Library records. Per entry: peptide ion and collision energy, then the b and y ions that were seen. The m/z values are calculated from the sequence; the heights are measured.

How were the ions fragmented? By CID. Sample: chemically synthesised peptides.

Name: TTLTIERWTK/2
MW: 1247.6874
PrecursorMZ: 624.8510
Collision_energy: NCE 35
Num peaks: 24
203.103 8 b2
248.160 7 y2
316.187 3 b3
360.195 1 y5(2+)
408.235 1 b7(2+)
416.737 6 y6(2+)
417.234 12 b4
434.240 11 y3
467.261 27 y7(2+)
501.274 3 b8(2+)
523.803 100 y8(2+)
530.318 3 b5
551.798 9 b9(2+)
574.327 29 y9(2+)
590.341 56 y4
659.361 4 b6
719.383 65 y5
815.462 23 b7
832.468 54 y6
933.515 73 y7
1001.541 21 b8
1046.599 31 y8
1102.589 36 b9
1147.647 1 y9

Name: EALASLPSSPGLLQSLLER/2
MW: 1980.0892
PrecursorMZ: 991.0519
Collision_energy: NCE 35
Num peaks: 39
304.162 1 y2
314.171 1 b3
385.208 1 b4
417.246 1 y3
472.240 3 b5
530.330 1 y4
563.335 1 y10(2+)
585.324 14 b6
606.851 1 y11(2+)
617.362 3 y5
682.377 1 b7
698.893 3 y13(2+)
745.420 5 y6
755.435 2 y14(2+)
769.409 1 b8
798.951 2 y15(2+)
834.470 3 y16(2+)
856.441 3 b9
858.504 5 y7
891.012 4 y17(2+)
953.494 1 b10
971.588 1 y8
1010.515 1 b11
1028.610 1 y9
1123.599 1 b12
1125.663 29 y10
1212.695 6 y11
1236.683 1 b13
1299.727 2 y12
1364.742 1 b14
1396.779 100 y13
1451.774 1 b15
1509.864 5 y14
1564.858 1 b16
1596.896 3 y15
1667.933 1 y16
1677.942 1 b17
1781.017 1 y17
1806.985 1 b18

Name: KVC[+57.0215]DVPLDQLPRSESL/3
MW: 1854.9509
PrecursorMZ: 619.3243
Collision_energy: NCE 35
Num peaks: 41
194.604 1 b3(2+)
219.134 4 y2
228.171 1 b2
252.118 1 b4(2+)
296.158 1 y5(2+)
344.685 11 y6(2+)
348.177 1 y3
350.178 2 b6(2+)
388.201 1 b3
401.227 4 y7(2+)
406.720 1 b7(2+)
435.209 2 y4
464.234 4 b8(2+)
465.256 3 y8(2+)
503.228 1 b4
522.770 3 y9(2+)
528.263 14 b9(2+)
579.312 1 y10(2+)
584.805 100 b10(2+)
591.310 3 y5
602.297 20 b5
627.838 6 y11(2+)
633.332 1 b11(2+)
677.372 1 y12(2+)
688.362 82 y6
699.349 1 b6
711.382 7 b12(2+)
734.886 1 y13(2+)
754.898 2 b13(2+)
801.446 7 y7
812.433 6 b7
814.901 1 y14(2+)
819.419 43 b14(2+)
862.935 43 b15(2+)
927.460 3 b8
929.505 3 y8
1044.532 1 y9
1055.519 5 b9
1157.616 1 y10
1168.603 4 b10
1254.669 1 y11

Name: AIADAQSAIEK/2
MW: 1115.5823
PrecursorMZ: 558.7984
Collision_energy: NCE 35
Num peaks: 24
185.128 18 b2
256.166 8 b3
274.158 1 y5(2+)
276.155 8 y2
338.187 1 y6(2+)
371.193 8 b4
373.706 1 y7(2+)
389.239 7 y3
431.219 1 y8(2+)
442.230 11 b5
460.277 7 y4
466.738 30 y9(2+)
523.280 6 y10(2+)
547.309 20 y5
570.288 7 b6
657.320 4 b7
675.367 20 y6
728.357 6 b8
746.404 15 y7
841.441 9 b9
861.431 28 y8
932.468 100 y9
970.484 8 b10
1045.552 1 y10

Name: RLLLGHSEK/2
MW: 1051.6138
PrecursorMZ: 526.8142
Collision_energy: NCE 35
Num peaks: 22
248.684 4 b4(2+)
270.192 4 b2
276.155 18 y2
277.195 7 b5(2+)
279.138 5 y5(2+)
345.724 20 b6(2+)
363.187 34 y3
383.277 16 b3
389.240 37 b7(2+)
392.222 3 y7(2+)
448.764 7 y8(2+)
453.761 100 b8(2+)
496.361 51 b4
500.246 27 y4
553.382 33 b5
557.268 12 y5
670.352 13 y6
690.441 70 b6
777.473 31 b7
783.436 6 y7
896.520 8 y8
906.516 74 b8

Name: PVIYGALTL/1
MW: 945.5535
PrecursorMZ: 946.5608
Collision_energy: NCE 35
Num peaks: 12
310.213 6 b3
346.234 1 y3
417.271 1 y4
473.276 13 b4
474.292 2 y5
530.297 7 b5
601.334 62 b6
637.356 19 y6
714.419 100 b7
750.440 8 y7
815.466 81 b8
849.508 1 y8

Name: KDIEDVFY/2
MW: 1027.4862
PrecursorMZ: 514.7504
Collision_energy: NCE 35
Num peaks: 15
182.081 45 y1
243.632 1 b4(2+)
244.129 1 b2
329.150 61 y2
350.679 1 b6(2+)
357.213 4 b3
428.218 5 y3
486.256 10 b4
543.245 6 y4
601.283 9 b5
672.288 4 y5
700.351 88 b6
785.372 1 y6
847.420 100 b7
900.399 1 y7

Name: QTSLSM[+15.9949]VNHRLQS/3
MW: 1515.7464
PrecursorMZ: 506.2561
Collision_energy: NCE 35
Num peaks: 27
230.114 3 b2
234.108 2 y2
252.150 1 y4(2+)
317.146 1 b3
320.680 3 y5(2+)
347.193 1 y3
377.701 6 y6(2+)
427.236 8 y7(2+)
430.230 17 b4
500.753 17 y8(2+)
503.294 1 y4
517.262 1 b5
544.269 100 y9(2+)
585.788 1 b10(2+)
600.811 23 y10(2+)
640.353 10 y5
642.330 1 b11(2+)
644.327 39 y11(2+)
664.297 1 b6
694.851 5 y12(2+)
706.359 2 b12(2+)
754.395 8 y6
763.365 1 b7
853.464 2 y7
877.408 1 b8
1014.467 1 b9
1087.531 1 y9

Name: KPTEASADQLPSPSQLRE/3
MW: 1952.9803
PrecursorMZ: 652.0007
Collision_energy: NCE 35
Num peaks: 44
209.126 1 y3(2+)
226.155 1 b2
264.145 1 b5(2+)
273.156 1 y4(2+)
304.162 3 y2
327.203 1 b3
343.179 1 b7(2+)
365.198 9 y6(2+)
408.714 1 y7(2+)
417.246 2 y3
456.245 5 b4
457.241 75 y8(2+)
464.722 9 b9(2+)
513.783 11 y9(2+)
521.264 54 b10(2+)
527.282 2 b5
545.304 2 y4
569.791 7 b11(2+)
577.812 2 y10(2+)
613.307 10 b12(2+)
614.314 5 b6
632.336 2 y5
635.325 3 y11(2+)
661.833 1 b13(2+)
685.352 1 b7
705.349 1 b14(2+)
714.360 1 y13(2+)
729.389 18 y6
749.878 1 y14(2+)
769.378 3 b15(2+)
800.378 4 b8
814.400 1 y15(2+)
816.421 6 y7
825.920 9 b16(2+)
864.924 1 y16(2+)
903.971 4 b17(2+)
913.450 100 y17(2+)
913.474 100 y8
928.437 12 b9
1026.558 2 y9
1041.521 44 b10
1138.574 1 b11
1154.616 1 y10
1225.606 1 b12

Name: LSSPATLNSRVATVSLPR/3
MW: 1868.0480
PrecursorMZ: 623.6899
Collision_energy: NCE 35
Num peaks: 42
175.119 1 y1
193.132 1 y3(2+)
201.123 4 b2
272.172 3 y2
286.182 2 y5(2+)
288.155 3 b3
336.706 2 y6(2+)
372.224 1 y7(2+)
385.208 8 b4
385.256 8 y3
421.758 2 y8(2+)
456.245 4 b5
472.288 19 y4
499.809 4 y9(2+)
514.280 7 b10(2+)
543.325 11 y10(2+)
557.293 100 b6
563.814 9 b11(2+)
571.356 12 y5
599.333 24 b12(2+)
600.346 18 y11(2+)
649.857 5 b13(2+)
656.888 13 y12(2+)
670.377 7 b7
672.404 17 y6
699.391 8 b14(2+)
707.412 52 y13(2+)
742.907 16 b15(2+)
742.931 16 y14(2+)
743.441 21 y7
784.420 6 b8
791.457 96 y15(2+)
799.449 6 b16(2+)
834.973 96 y16(2+)
842.509 68 y8
847.975 5 b17(2+)
871.452 5 b9
878.489 22 y17(2+)
998.611 1 y9
1027.553 1 b10
1126.621 1 b11
1197.659 1 b12